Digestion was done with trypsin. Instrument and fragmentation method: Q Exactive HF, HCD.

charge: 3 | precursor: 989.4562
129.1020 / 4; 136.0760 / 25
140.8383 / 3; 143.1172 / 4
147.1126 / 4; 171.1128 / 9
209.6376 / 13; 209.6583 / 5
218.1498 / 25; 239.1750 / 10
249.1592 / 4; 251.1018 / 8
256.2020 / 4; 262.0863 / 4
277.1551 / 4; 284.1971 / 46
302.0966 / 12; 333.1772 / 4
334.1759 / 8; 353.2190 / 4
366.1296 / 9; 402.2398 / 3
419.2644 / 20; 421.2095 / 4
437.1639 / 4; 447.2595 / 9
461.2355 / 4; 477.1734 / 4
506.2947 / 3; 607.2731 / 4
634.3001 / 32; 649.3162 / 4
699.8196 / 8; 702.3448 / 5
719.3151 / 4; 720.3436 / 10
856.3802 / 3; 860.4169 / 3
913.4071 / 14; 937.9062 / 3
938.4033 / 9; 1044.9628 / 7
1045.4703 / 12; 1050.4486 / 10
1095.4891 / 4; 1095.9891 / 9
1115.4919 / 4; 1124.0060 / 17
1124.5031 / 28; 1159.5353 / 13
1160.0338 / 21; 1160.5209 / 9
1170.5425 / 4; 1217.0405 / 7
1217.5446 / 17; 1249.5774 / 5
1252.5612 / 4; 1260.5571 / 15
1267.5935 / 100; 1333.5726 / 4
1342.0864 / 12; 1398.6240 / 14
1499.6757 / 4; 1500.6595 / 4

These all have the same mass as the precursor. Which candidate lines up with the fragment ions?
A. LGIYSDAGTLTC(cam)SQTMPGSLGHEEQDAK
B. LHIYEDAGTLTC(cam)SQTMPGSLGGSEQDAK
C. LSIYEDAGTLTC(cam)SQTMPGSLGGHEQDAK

A. Counting the matched b and y ions gives 25 for A, 4 for B and 4 for C.

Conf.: 0.99
Fragment ions: 129.10 [y1-H2O], 136.08 [immonium Y], 143.12 [a2], 147.11 [y1], 171.11 [b2], 218.15 [y2], 249.16 [int IY-CO], 251.10 [int YS], 256.20 [a3], 262.09 [int TC(cam)], 277.16 [int IY], 284.20 [b3], 333.18 [y3], 334.18 [int GIY], 366.13 [int YSD], 419.26 [a4], 421.21 [int GIYS], 437.16 [int YSDA], 447.26 [b4], 461.24 [y4], 477.17 [int TC(cam)SQ], 634.30 [y12^2], 649.32 [b6], 699.82 [y13^2], 702.34 [b7-H2O], 719.32 [y6], 856.38 [y7], 860.42 [b9-H2O], 913.41 [y8], 937.91 [y17^2], 1044.96 [y19^2], 1045.47 [y19^2 iso1], 1095.49 [y20^2], 1095.99 [y20^2 iso1], 1115.49 [y21-NH3^2], 1124.01 [y21^2], 1124.50 [y21^2 iso1], 1159.54 [y22^2], 1160.03 [y22^2 iso1], 1170.54 [y11], 1217.04 [y23^2], 1217.54 [y23^2 iso1], 1249.58 [y12-H2O], 1260.56 [y24^2], 1267.59 [y12], 1333.57 [y25-NH3^2], 1342.09 [y25^2], 1398.62 [y13], 1499.68 [y14]